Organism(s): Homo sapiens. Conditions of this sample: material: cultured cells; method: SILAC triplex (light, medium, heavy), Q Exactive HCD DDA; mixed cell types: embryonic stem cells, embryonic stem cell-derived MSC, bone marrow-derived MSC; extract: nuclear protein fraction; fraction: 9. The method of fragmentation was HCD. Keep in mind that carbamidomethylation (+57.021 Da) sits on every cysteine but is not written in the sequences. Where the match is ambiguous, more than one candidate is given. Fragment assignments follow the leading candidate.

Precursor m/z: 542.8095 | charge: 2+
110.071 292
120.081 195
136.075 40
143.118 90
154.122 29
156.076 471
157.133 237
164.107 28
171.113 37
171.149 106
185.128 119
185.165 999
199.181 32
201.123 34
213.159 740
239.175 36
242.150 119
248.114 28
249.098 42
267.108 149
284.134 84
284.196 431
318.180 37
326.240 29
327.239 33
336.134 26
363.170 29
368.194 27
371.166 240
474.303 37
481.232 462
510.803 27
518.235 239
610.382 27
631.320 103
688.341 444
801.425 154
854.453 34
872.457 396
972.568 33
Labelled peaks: y1 +H at 156.076, y2 +Q at 284.134, y3 +S at 371.166, y4 +F at 518.235, y5 +L at 631.320, y6 +G at 688.341, y7 +L at 801.425, y8 +A at 872.457, b2 +LV at 213.159, b3 +A at 284.196, y2-NH3 at 267.108, y8-H2O at 854.453, a2 at 185.165, internal-VA-CO at 143.118, internal-AL-CO at 157.133, internal-VA at 171.113, internal-AL at 185.128, internal-ALG at 242.150, internal-GLF at 318.180, H immonium at 110.071, F immonium at 120.081
Possible peptides:
  LVALGLFSQH (confident, 99%)
Calculated mass: 1083.6077 Da
Error: -3.0 ppm
Cleavages seen: 8 of 9
Protein: DNA (cytosine-5)-methyltransferase 3B (DNMT3B, Q9UBC3)
Location: 277-286
Observed mass: 1083.604 Da